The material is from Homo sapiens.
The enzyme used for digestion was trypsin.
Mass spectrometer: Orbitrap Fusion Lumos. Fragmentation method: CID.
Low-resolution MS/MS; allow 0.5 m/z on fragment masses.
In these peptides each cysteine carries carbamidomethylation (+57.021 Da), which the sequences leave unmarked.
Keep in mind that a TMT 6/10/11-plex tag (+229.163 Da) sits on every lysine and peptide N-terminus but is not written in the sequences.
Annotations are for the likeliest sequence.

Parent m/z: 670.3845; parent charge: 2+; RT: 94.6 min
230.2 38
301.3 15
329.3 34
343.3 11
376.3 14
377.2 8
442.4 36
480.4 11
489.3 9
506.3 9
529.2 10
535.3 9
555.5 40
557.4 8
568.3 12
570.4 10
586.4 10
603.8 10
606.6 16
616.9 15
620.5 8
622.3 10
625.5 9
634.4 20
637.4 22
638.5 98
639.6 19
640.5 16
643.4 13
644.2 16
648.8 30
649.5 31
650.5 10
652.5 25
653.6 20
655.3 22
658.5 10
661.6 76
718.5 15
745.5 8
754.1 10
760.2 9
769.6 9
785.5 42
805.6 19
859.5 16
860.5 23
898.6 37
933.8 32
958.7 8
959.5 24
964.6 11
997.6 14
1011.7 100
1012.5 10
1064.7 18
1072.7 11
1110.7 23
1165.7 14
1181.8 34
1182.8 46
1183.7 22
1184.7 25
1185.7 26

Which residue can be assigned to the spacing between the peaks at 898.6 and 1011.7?
A difference of 113.1 is observed; it matches leucine or isoleucine (L/I), residue mass 113.1.

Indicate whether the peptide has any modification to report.
No, there is none to report.

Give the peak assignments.
535.3 (y4) | 622.3 (y5) | 785.5 (y6) | 898.6 (y7) | 1011.7 (y8) | 329.3 (b1) | 442.4 (b2) | 555.5 (b3) | 718.5 (b4) | 805.6 (b5) | 933.8 (b6) | 1064.7 (b7) | 1165.7 (b8) | 301.3 (a1) | 661.6 (parent-H2O++) | 1012.5 (y8 M+1)

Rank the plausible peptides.
VLIYSQMTR [99%]